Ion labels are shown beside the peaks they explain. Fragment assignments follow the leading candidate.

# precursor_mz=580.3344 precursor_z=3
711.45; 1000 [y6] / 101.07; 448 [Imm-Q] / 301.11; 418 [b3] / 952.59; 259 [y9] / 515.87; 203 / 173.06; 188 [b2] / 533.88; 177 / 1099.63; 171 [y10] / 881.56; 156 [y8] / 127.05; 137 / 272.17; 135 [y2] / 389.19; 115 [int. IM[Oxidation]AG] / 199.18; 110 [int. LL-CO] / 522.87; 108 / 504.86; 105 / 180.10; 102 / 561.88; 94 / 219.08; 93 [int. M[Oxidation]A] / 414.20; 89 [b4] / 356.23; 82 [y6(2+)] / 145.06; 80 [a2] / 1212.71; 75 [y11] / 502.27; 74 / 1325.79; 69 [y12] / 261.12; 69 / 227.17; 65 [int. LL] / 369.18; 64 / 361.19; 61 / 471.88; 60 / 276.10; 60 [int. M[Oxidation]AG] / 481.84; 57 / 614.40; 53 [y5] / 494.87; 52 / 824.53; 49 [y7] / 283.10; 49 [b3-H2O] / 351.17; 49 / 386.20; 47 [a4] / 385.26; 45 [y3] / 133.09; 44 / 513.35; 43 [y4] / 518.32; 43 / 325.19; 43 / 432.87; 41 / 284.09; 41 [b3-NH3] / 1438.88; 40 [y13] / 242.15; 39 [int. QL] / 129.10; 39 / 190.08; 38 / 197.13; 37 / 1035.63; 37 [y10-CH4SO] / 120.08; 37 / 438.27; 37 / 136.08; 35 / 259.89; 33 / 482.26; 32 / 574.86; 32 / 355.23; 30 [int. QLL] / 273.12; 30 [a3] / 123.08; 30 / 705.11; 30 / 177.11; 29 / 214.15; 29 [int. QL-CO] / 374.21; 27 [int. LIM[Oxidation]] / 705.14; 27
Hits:
1. GDQLLIM[Oxidation]AGIPTKIPR - 99%
Monoisotopic mass: 1737.9811 Da
Precursor mass error: +0.1 ppm
Share of listed intensity explained: 67%
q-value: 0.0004
Protein match: Pyruvate kinase 1 (pyk1, Q55863)
Species: Synechocystis sp.
Neutral mass: 1737.981 Da
Order taken from the database: G1-D2, P15-R16

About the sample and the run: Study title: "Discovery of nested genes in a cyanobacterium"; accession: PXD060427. The sample was prepared from Synechocystis sp. PCC 6803. High-density culture, rhamnose induction 24 h, bead lysis, DDM solubilisation, anti-FLAG M2 co-IP, FLAG peptide elution; Lys-C/trypsin digestion, StageTip cleanup; EASY-nLC 1200 C18 36 min gradient, Q Exactive HF DDA top7 HCD. Recorded for this sample: strain: PCC 6803 wild type; material: cells; genotype: wild type carrying rhamnose-inducible FLAG-tagged protein plasmid; medium: CD medium, high-density cultivation; time: 24 h after rhamnose induction; extract: anti-FLAG co-immunoprecipitation eluate. The proteins had been digested by trypsin. Source instrument: Q Exactive HF. Where isotope peaks gave a fragment's charge, it was converted to its singly charged m/z.